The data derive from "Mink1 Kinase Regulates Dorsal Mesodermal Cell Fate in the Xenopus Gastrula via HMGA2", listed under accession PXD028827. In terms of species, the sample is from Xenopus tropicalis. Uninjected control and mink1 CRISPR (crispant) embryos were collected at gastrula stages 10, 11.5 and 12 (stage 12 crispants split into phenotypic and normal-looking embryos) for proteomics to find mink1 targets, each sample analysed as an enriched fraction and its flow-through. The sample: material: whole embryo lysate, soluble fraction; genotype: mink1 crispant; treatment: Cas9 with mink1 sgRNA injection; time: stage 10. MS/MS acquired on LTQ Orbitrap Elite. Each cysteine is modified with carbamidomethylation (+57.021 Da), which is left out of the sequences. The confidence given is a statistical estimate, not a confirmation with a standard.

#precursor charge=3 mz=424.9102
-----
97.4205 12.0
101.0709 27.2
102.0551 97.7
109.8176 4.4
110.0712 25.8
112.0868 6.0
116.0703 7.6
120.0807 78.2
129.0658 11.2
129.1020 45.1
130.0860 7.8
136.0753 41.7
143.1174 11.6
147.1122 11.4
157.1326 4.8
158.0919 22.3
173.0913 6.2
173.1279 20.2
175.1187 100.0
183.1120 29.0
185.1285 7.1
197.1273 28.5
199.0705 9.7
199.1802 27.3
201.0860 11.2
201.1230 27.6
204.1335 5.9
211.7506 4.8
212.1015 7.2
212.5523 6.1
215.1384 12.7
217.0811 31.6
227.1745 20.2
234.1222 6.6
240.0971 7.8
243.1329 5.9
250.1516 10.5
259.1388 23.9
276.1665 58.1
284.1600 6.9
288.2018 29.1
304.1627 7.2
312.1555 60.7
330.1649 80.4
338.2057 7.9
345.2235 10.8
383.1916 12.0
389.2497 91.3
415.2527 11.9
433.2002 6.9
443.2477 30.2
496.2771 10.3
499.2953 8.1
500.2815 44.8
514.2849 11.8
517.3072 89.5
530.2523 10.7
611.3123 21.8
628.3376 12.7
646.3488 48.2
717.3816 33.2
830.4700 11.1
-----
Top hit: LSQ[+0.9840]ILAEQLTR (99%)
Calculated monoisotopic mass: 1271.7085 Da
Precursor error: +0.2 ppm
Observed mass: 1271.709 Da
Peak annotations: 101.0709 imm(Q); 102.0551 imm(E); 112.0868 imm(R-NH3); 157.1326 int(LA-CO); 158.0919 y1-NH3; 173.0913 int(AE-CO); 173.1279 a2; 175.1187 y1; 183.1120 b2-H2O; 185.1285 int(LA); 197.1273 int(LT-H2O); 199.0705 int(SQ[+0.9840]-H2O); 199.1802 int(IL-CO); 201.0860 int(AE); 201.1230 b2; 215.1384 int(LT); 217.0811 int(SQ[+0.9840]); 227.1745 int(IL); 243.1329 int(Q[+0.9840]I); 250.1516 y4-H2O^2; 259.1388 y2-NH3; 276.1665 y2; 312.1555 b3-H2O; 330.1649 b3; 389.2497 y3; 415.2527 a4; 443.2477 b4; 499.2953 y4-H2O; 500.2815 y4-NH3; 517.3072 y4; 628.3376 y5-H2O; 646.3488 y5; 717.3816 y6; 830.4700 y7